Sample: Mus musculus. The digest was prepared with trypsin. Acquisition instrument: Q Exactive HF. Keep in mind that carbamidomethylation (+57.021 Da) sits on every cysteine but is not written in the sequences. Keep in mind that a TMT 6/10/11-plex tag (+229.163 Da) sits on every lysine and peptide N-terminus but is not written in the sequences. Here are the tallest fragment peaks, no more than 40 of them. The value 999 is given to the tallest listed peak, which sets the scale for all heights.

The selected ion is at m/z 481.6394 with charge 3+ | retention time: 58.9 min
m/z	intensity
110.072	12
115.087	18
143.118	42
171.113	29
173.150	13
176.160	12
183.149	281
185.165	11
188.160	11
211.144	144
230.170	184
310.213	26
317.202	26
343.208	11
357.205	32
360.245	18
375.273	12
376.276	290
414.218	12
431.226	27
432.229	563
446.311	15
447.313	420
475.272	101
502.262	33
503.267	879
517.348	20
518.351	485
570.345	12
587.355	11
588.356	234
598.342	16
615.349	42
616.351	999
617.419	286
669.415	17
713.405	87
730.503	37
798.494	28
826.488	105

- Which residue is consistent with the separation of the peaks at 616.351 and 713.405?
  The two peaks differ by 97.054; this matches proline (P), residue mass 97.053.

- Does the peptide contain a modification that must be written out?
  Nope.

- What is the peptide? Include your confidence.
  SDAIPIVAAK
ID confidence: 0.99
Alternative assignments: -

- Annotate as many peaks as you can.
  - y1, 376.276
- y2, 447.313
- y3, 518.351
- y4, 617.419
- y5, 730.503
- b1, 317.202
- b2, 432.229
- b3, 503.267
- b4, 616.351
- b5, 713.405
- b6, 826.488
- b2-H2O, 414.218
- b4-H2O, 598.342
- a3, 475.272
- a4, 588.356
- a6, 798.494
- int. VA-CO, 143.118
- int. VA, 171.113
- int. IP-CO, 183.149
- int. IP, 211.144
- int. PIV, 310.213
- intact tag, 230.170

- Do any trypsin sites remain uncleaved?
  Zero.

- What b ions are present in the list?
  b1, b2, b3, b4, b5 and b6.

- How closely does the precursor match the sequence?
  Theoretical m/z = 481.6376, thus error = +3.7 ppm.

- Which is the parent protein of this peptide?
  Nebulin (Neb, A0A571BF58), residues 3012 to 3021.